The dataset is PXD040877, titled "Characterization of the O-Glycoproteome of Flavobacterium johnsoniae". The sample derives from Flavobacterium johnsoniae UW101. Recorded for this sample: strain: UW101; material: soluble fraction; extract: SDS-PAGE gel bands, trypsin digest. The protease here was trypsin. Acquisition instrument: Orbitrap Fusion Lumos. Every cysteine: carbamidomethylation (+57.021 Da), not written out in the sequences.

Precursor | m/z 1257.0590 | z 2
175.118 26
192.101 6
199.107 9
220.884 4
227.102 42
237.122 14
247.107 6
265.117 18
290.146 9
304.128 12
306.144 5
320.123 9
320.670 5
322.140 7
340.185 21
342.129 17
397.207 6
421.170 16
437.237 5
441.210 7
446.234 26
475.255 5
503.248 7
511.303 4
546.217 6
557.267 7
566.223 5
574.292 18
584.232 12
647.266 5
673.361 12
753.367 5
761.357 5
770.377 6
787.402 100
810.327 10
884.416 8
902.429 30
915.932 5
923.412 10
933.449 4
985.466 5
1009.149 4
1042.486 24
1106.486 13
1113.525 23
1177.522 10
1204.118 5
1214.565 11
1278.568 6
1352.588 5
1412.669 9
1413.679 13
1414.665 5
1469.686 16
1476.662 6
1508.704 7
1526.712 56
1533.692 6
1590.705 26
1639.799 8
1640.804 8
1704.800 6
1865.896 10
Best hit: YTGFDPEIGGPTTAGM(+15.99)N(+0.98)NVQGVDR [98%]
Modified residues: oxidation on M16 and deamidation on N17 | Chemical formula: C106H161N29O40S | Mass error: -5.6 ppm | Intensity explained: 87% | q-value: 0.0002
Peak annotations:
175.118 26 y1+
192.101 6 n/a
199.107 9 int. PT
220.884 4 n/a
227.102 42 int. PE
237.122 14 a2+
247.107 6 b2-H2O+
265.117 18 b2+
290.146 9 y2+
304.128 12 b3-H2O+
306.144 5 int. TGF
320.123 9 int. GFD
320.670 5 n/a
322.140 7 b3+
340.185 21 int. PEI
342.129 17 int. DPE
397.207 6 int. PEIG
421.170 16 int. TGFD
437.237 5 n/a
441.210 7 n/a
446.234 26 y4+
475.255 5 n/a
503.248 7 n/a
511.303 4 n/a
546.217 6 n/a
557.267 7 y5-NH3+
566.223 5 b5-H2O+
574.292 18 y5+
584.232 12 b5+
647.266 5 n/a
673.361 12 y6+
753.367 5 n/a
761.357 5 n/a
770.377 6 y7-NH3+
787.402 100 y7+
810.327 10 b7+
884.416 8 y8-H2O+
902.429 30 y8+
915.932 5 n/a
923.412 10 b8+
933.449 4 n/a
985.466 5 y9-CH4SO+
1009.149 4 n/a
1042.486 24 y10-CH4SO+
1106.486 13 y10+
1113.525 23 y11-CH4SO+
1177.522 10 y11+
1204.118 5 n/a
1214.565 11 y12-CH4SO+
1278.568 6 y12+
1352.588 5 n/a
1412.669 9 y14-CH4SO+
1413.679 13 y14-CH4SO+ 13C
1414.665 5 n/a
1469.686 16 y15-CH4SO+
1476.662 6 y14+
1508.704 7 n/a
1526.712 56 y16-CH4SO+
1533.692 6 y15+
1590.705 26 y16+
1639.799 8 y17-CH4SO+
1640.804 8 y17-CH4SO+ 13C
1704.800 6 n/a
1865.896 10 y19-CH4SO+